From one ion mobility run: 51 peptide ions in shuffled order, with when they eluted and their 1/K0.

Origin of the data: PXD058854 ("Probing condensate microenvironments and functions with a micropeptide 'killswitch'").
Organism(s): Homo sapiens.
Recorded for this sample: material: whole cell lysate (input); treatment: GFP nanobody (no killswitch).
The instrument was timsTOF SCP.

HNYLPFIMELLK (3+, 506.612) RT 60.2 min; 1/K0 = 0.772
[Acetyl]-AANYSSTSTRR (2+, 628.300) RT 12.5 min; 1/K0 = 0.943
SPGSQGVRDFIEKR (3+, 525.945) RT 22.5 min; 1/K0 = 0.785
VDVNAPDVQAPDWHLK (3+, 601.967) RT 37.1 min; 1/K0 = 0.879
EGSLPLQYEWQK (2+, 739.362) RT 38.3 min; 1/K0 = 0.993
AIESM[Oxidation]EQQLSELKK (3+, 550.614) RT 33.6 min; 1/K0 = 0.801
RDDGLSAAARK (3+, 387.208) RT 11.2 min; 1/K0 = 0.718
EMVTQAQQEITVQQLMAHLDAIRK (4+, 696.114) RT 51.3 min; 1/K0 = 0.901
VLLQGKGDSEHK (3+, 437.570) RT 11.6 min; 1/K0 = 0.737
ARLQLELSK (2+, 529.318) RT 25.4 min; 1/K0 = 0.871
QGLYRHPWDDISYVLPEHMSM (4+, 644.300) RT 50.1 min; 1/K0 = 0.900
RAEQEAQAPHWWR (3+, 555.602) RT 23.8 min; 1/K0 = 0.849
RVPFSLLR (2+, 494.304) RT 34.7 min; 1/K0 = 0.855
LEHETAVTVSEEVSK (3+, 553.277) RT 21.2 min; 1/K0 = 0.793
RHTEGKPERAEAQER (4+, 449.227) RT 10.1 min; 1/K0 = 0.764
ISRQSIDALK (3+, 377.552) RT 19.1 min; 1/K0 = 0.715
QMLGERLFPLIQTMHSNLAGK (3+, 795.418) RT 50.1 min; 1/K0 = 1.047
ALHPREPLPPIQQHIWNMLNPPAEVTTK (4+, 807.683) RT 46.6 min; 1/K0 = 0.932
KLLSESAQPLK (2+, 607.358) RT 20.6 min; 1/K0 = 0.942
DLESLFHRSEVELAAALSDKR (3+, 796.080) RT 57.1 min; 1/K0 = 1.036
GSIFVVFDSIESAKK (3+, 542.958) RT 49.3 min; 1/K0 = 0.781
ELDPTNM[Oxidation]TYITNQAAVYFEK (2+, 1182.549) RT 52.6 min; 1/K0 = 1.279
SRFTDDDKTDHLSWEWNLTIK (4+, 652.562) RT 42.3 min; 1/K0 = 0.889
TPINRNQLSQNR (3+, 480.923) RT 13.5 min; 1/K0 = 0.784
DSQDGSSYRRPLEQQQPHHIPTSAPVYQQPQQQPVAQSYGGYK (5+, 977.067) RT 28.1 min; 1/K0 = 1.030
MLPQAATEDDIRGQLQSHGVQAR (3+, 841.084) RT 32.4 min; 1/K0 = 1.076
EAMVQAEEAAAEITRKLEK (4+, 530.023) RT 44.1 min; 1/K0 = 0.791
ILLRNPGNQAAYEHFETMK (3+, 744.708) RT 31.9 min; 1/K0 = 0.966
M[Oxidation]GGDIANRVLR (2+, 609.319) RT 26.0 min; 1/K0 = 0.932
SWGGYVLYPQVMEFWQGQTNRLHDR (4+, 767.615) RT 56.0 min; 1/K0 = 0.960
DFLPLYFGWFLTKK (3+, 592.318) RT 62.9 min; 1/K0 = 0.893
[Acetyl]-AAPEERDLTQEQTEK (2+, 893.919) RT 20.6 min; 1/K0 = 1.099
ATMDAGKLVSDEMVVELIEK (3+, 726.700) RT 52.1 min; 1/K0 = 0.981
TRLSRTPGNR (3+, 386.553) RT 10.7 min; 1/K0 = 0.708
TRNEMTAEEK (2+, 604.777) RT 10.9 min; 1/K0 = 0.891
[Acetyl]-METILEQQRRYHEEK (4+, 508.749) RT 32.1 min; 1/K0 = 0.753
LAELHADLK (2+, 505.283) RT 22.1 min; 1/K0 = 0.869
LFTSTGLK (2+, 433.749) RT 25.7 min; 1/K0 = 0.773
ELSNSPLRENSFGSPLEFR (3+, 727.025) RT 41.4 min; 1/K0 = 0.831
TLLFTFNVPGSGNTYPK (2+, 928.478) RT 51.4 min; 1/K0 = 1.148
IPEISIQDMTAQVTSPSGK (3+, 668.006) RT 45.9 min; 1/K0 = 0.926
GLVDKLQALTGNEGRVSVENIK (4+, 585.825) RT 42.7 min; 1/K0 = 0.873
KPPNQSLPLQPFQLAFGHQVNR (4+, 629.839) RT 45.2 min; 1/K0 = 0.895
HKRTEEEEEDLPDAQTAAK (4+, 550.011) RT 14.3 min; 1/K0 = 0.848
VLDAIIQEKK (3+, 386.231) RT 25.0 min; 1/K0 = 0.702
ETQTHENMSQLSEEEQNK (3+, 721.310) RT 16.2 min; 1/K0 = 0.878
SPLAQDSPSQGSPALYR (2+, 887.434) RT 27.1 min; 1/K0 = 1.095
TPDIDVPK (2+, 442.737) RT 23.1 min; 1/K0 = 0.812
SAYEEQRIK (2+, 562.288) RT 12.0 min; 1/K0 = 0.905
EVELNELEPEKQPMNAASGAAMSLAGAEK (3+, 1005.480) RT 42.6 min; 1/K0 = 1.084
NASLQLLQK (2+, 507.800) RT 29.2 min; 1/K0 = 0.837